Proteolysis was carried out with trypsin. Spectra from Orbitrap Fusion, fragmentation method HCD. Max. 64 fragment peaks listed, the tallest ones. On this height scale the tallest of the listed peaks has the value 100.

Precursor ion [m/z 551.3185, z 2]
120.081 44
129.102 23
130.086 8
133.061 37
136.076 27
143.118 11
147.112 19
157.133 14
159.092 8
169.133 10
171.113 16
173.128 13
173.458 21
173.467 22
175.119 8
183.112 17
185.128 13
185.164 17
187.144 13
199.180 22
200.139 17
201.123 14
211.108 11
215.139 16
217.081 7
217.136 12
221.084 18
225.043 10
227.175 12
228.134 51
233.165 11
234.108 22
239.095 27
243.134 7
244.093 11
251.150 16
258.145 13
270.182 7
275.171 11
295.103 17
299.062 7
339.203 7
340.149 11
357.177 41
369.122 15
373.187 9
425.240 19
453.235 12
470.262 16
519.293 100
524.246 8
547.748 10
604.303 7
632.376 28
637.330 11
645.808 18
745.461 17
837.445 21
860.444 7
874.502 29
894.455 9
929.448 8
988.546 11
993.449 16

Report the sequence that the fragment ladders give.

The precursor at m/z 551.3185, charge 2+, has a neutral mass of 1100.622 Da.

y ladder as read from the C-terminus, with water plus a proton (19.018) as the base:
y1 147.112: +128.094 = K
y2 275.171: +128.059 = Q
y4 519.293: +244.122 = a gap (could be F + P, or L/I + M, in either order)
y5 632.376: +113.083 = L/I
y6 745.461: +113.085 = L/I
y7 874.502: +129.041 = E
y8 988.546: +114.044 = N
Remainder from the last y ion to MH+: 113.08 = L/I

b ions in order from the N-terminus, measured from a proton (1.007):
b2 228.134: +227.127 = a gap (could be A + R, or L/I + N, or Q + V, in either order)
b3 357.177: +129.043 = E
b4 470.262: +113.085 = L/I

Partial sequence: LNELL[gap 244.122]QK. Leu and Ile weigh the same, so both are written L.

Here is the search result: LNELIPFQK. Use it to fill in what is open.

PF accounts for the 244.122 gap (calc. 244.121).
Calculated mass 1100.623 Da; observed 1100.622 Da.

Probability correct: 0.99
Ions assigned:
519.293 → y4
228.134 → b2
120.081 → imm. F
357.177 → b3
874.502 → y7
632.376 → y5
129.102 → y1-18
147.112 → y1
745.461 → y6
200.139 → a2
470.262 → b4
258.145 → y2-17
453.235 → b4-17
988.546 → y8
275.171 → y2
340.149 → b3-17
211.108 → b2-17
373.187 → internal-PFQ
130.086 → y1-17